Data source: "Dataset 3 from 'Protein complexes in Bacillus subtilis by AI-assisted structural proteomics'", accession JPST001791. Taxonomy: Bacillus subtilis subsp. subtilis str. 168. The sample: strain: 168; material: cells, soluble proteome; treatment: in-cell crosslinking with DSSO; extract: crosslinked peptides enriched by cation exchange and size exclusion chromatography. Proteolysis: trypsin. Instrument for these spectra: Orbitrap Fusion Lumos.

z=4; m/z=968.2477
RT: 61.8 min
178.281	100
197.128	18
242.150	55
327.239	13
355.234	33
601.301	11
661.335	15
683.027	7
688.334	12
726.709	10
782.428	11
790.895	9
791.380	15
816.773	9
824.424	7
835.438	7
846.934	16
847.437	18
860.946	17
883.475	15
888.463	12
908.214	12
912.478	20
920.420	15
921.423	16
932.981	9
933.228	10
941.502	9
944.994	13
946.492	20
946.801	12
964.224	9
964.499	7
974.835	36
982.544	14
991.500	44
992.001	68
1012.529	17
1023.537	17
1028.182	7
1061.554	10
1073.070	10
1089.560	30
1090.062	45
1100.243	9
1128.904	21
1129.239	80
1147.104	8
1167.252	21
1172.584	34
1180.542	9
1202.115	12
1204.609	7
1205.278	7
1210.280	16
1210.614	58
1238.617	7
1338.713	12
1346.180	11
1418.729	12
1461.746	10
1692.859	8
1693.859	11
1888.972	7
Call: AAVIMDSFLSTATDRLPVPDTGSSVQDIVTHATNLAR [0.90]
Formula: C166H273N47O57S
Share of listed intensity explained: 62%
Backbone bonds with an ion: 14 of 36
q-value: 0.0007
From protein: Uncharacterized HTH-type transcriptional regulator YdeS (ydeS, P96676)
Organism: Bacillus subtilis
Fragment assignments:
| m/z | ion |
|---|---|
| 1129.239 | y32^3+i |
| 992.001 | y19^2+i |
| 1210.614 | y34^3+i |
| 242.150 | b3 |
| 1090.062 | y21^2+i |
| 991.500 | y19^2 |
| 974.835 | y28^3 |
| 1172.584 | y33^3 |
| 355.234 | b4 |
| 1089.560 | y21^2 |
| 1128.904 | y32^3 |
| 847.437 | b16^2+i |
| 1012.529 | y29^3 |
| 846.934 | b16^2 |
| 1210.280 | y34^3 |
| 883.475 | y8 |
| 661.335 | y19^3 |
| 982.544 | y9 |
| 327.239 | a4 |
| 944.994 | b18^2 |
| 1338.713 | y12 |
| 688.334 | b7 |
| 888.463 | y25^3 |
| 782.428 | y7 |
| 1693.859 | b16+i |
| 601.301 | b6 |
| 1461.746 | y28^2 |
| 1061.554 | y30^3 |
| 726.709 | y21^3 |
| 1692.859 | b16 |
| 1888.972 | b18 |